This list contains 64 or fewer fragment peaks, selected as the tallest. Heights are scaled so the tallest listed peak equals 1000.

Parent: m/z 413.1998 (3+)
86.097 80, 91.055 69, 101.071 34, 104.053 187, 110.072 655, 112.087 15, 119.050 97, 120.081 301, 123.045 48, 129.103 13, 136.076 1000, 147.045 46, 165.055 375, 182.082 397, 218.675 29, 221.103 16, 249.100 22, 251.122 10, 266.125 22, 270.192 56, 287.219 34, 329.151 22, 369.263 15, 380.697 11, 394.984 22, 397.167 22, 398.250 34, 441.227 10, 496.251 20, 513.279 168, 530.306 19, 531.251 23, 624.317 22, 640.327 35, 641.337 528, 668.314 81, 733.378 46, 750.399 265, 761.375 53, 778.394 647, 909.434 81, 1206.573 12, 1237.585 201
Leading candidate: RLQDQHMFY
How sure: 0.99
Modified residues: none
Explained intensity: 82%
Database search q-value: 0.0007
Protein match: Solute carrier family 25 member 32 (SLC25A32, Q9H2D1)
Protein positions: 251-259
Organism: Homo sapiens
Precursor neutral mass: 1236.578 Da
Residues the ladder does not order: R1-L2
Labelled peaks: 136.076 is Imm-Y, 110.072 is Imm-H, 778.394 is b6, 641.337 is b5, 182.082 is y1, 120.081 is Imm-F, 750.399 is a6, 1237.585 is prec, 104.053 is Imm-M, 513.279 is b4, 909.434 is b7, 86.097 is Imm-L/I, 270.192 is b2, 761.375 is b6-17, 398.250 is b3, 101.071 is Imm-Q, 266.125 is int. QH, 624.317 is b5-17, 329.151 is y2, 397.167 is int. QHM, 496.251 is b4-17, 112.087 is Imm-R-17, 380.697 is b6-18^2

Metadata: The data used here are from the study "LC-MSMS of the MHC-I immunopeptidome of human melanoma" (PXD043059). Sampled organism(s): Homo sapiens. Recorded for this sample: extract: MHC class I immunoprecipitated peptides. The peptides were not produced by a protease digestion step. MS used: orbitrap.